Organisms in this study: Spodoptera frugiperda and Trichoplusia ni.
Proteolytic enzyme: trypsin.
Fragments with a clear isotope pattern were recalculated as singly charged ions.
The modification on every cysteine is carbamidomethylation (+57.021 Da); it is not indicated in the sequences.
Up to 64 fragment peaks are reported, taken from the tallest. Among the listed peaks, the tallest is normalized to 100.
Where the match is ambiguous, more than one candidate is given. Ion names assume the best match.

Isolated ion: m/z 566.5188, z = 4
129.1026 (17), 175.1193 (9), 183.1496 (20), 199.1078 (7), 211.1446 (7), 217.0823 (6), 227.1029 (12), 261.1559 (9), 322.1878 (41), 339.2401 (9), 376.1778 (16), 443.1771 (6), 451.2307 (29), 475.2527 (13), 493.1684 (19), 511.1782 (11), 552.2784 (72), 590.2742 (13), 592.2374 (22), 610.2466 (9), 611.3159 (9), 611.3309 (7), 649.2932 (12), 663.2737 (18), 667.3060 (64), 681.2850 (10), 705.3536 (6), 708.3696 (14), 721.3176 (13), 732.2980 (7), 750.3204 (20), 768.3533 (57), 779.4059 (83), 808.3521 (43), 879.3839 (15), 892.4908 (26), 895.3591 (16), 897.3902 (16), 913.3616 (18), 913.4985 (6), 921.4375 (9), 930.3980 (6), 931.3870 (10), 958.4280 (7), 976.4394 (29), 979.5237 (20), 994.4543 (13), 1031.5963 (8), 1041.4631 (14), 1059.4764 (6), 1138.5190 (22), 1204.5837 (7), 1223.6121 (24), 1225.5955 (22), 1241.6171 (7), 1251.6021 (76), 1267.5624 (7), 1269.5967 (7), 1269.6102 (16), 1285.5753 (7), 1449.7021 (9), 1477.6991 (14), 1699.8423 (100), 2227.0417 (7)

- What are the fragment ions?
  m/z 175.1193: y1
m/z 322.1878: y2
m/z 451.2307: y3
m/z 552.2784: y4
m/z 667.3060: y5
m/z 768.3533: y6
m/z 897.3902: y7
m/z 994.4543: y8
m/z 1204.5837: y10
m/z 511.1782: b4
m/z 610.2466: b5
m/z 681.2850: b6
m/z 931.3870: b8
m/z 1059.4764: b9
m/z 1269.6102: b11
m/z 649.2932: y5-H2O
m/z 879.3839: y7-H2O
m/z 976.4394: y8-H2O
m/z 493.1684: b4-H2O
m/z 592.2374: b5-H2O
m/z 663.2737: b6-H2O
m/z 913.3616: b8-H2O
m/z 1041.4631: b9-H2O
m/z 1138.5190: b10-H2O
m/z 1251.6021: b11-H2O
m/z 1477.6991: b13-H2O
m/z 217.0823: a2
m/z 1241.6171: a11
m/z 183.1496: internal PI-CO
m/z 199.1078: internal PE-CO
m/z 211.1446: internal PI
m/z 227.1029: internal PE
m/z 339.2401: internal KPI
m/z 443.1771: internal PETD

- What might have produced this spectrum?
  EDEHVASYKPIPETDTEFR, 99%

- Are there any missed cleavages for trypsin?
  None present.

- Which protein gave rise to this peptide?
  alpha-glucosidase (LOC113492491, A0A7E5VBV1, Trichoplusia ni), residues 18 to 36.

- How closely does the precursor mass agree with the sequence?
  The m/z should be 566.5183 in theory, so the error is +0.9 ppm.